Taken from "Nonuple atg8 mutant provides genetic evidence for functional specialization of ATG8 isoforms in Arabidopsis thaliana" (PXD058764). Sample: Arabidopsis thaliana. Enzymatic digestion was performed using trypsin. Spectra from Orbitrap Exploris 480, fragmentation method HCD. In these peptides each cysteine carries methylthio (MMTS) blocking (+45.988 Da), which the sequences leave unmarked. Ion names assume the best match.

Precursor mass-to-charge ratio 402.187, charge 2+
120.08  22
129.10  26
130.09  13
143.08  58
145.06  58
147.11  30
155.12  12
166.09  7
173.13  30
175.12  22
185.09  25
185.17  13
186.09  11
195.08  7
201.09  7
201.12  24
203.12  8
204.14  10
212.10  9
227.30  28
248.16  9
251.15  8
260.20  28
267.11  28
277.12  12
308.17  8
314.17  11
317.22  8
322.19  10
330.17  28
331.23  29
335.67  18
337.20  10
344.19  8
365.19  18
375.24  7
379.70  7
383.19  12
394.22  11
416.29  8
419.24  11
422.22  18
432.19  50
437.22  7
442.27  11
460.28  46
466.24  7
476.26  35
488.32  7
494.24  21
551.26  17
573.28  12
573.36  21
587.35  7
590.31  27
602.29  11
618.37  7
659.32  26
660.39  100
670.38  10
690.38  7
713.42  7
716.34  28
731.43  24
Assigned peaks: 120.08 imm(F), 145.06 b2, 166.09 y1, 277.12 y2-H2O, 330.17 y6(2+), 432.19 y3, 602.29 y5, 659.32 y6, 716.34 y7
Rank 1: SGGGIHEF
Confidence in the match: very strong, 98%
Modified residues: none
Cleavage: one end was not made by the enzyme
Residues the ladder does not order: G4-I5, H6-E7